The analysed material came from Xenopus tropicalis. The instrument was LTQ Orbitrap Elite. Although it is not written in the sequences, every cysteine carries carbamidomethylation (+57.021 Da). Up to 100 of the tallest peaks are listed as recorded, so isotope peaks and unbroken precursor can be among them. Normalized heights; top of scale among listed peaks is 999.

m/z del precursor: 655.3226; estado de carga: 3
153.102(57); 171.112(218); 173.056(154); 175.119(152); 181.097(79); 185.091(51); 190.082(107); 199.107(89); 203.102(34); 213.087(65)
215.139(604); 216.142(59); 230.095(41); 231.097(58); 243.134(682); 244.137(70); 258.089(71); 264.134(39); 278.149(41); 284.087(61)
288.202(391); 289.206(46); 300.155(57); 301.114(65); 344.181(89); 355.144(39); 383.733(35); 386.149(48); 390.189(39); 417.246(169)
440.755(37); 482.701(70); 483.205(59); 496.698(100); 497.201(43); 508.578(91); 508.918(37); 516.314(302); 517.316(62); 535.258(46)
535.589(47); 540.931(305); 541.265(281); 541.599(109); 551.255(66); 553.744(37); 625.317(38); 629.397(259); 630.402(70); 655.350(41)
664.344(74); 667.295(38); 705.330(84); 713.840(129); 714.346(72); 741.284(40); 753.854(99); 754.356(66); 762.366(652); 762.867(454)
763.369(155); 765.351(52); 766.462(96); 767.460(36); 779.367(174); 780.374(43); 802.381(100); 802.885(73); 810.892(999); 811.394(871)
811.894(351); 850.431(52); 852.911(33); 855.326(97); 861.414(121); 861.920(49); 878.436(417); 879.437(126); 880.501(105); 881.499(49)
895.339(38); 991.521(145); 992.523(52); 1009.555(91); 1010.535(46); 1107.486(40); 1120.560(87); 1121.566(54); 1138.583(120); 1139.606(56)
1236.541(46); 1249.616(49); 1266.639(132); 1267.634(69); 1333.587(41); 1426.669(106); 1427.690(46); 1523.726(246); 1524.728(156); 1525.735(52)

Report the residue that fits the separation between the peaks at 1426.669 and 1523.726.
Observed difference: 97.057. Matching residue: proline (P). Residue mass: 97.053.

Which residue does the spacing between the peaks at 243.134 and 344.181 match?
Observed difference: 101.047. Matching residue: threonine (T). Residue mass: 101.048.

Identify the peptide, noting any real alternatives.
{"IETPPCQQ[+0.9840]ENHLVELR": "95%"}

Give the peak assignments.
175.119 [y1 +R], 288.202 [y2 +L], 417.246 [y3 +E], 516.314 [y4 +V], 629.397 [y5 +L], 766.462 [y6 +H], 383.733 [y6²⁺], 880.501 [y7 +N], 440.755 [y7²⁺], 1138.583 [y9 +Q[+0.9840]E], 1266.639 [y10 +Q], 1426.669 [y11 +C], 713.840 [y11²⁺], 1523.726 [y12 +P], 762.366 [y12²⁺], 810.892 [y13²⁺ +P], 540.931 [y13³⁺], 861.414 [y14²⁺ +T], 243.134 [b2 +IE], 344.181 [b3 +T], 991.521 [y8-H2O], 1249.616 [y10-NH3], 625.317 [y10-NH3²⁺], 705.330 [y11-NH3²⁺], 753.854 [y12-NH3²⁺], 802.381 [y13-NH3²⁺], 765.351 [b13-H2O²⁺], 215.139 [a2], 171.112 [internal TP-CO], 181.097 [internal TP-H2O], 199.107 [internal TP], 203.102 [internal ET-CO], 213.087 [internal ET-H2O], 230.095 [internal PC-CO], 231.097 [internal ET], 258.089 [internal PC], 355.144 [internal PPC], 386.149 [internal PCQ], 483.205 [internal PPCQ], 741.284 [internal PPCQQ[+0.9840]E], 216.142 [a2 13C], 244.137 [b2 13C], 289.206 [y2 13C], 517.316 [y4 13C], 541.265 [y13³⁺ 13C], 541.599 [y13³⁺ 13C2], 630.402 [y5 13C], 714.346 [y11²⁺ 13C], 754.356 [y12-NH3²⁺ 13C], 762.867 [y12²⁺ 13C], 763.369 [y12²⁺ 13C2], 767.460 [y6 13C], 802.885 [y13-NH3²⁺ 13C], 811.394 [y13²⁺ 13C], 811.894 [y13²⁺ 13C2], 861.920 [y14²⁺ 13C], 881.499 [y7 13C], 992.523 [y8-H2O 13C], 1267.634 [y10 13C], 1427.690 [y11 13C], 1524.728 [y12 13C], 1525.735 [y12 13C2]